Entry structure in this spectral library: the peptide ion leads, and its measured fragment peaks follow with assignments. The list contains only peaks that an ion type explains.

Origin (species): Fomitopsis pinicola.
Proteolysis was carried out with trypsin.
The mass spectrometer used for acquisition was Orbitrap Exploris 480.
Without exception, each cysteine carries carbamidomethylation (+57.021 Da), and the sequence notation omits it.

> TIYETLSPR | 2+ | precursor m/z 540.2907
136.076	279 [imm(Y)]
175.120	113 [y1+]
187.144	1000 [a2+]
215.139	280 [b2+]
272.170	79 [y2+]
293.114	93 [int. YE]
359.206	83 [y3+]
573.336	289 [y5+]
702.372	162 [y6+]
865.439	892 [y7+]
Est. probability: 99%

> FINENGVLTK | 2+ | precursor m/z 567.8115
120.081	1000 [imm(F)]
129.102	335 [y1-H2O+]
130.086	160 [y1-NH3+]
147.113	320 [y1+]
233.165	896 [a2+]
248.161	98 [y2+]
261.160	107 [b2+]
361.245	128 [y3+]
631.377	110 [y6+]
874.469	467 [y8+]
Est. probability: 99%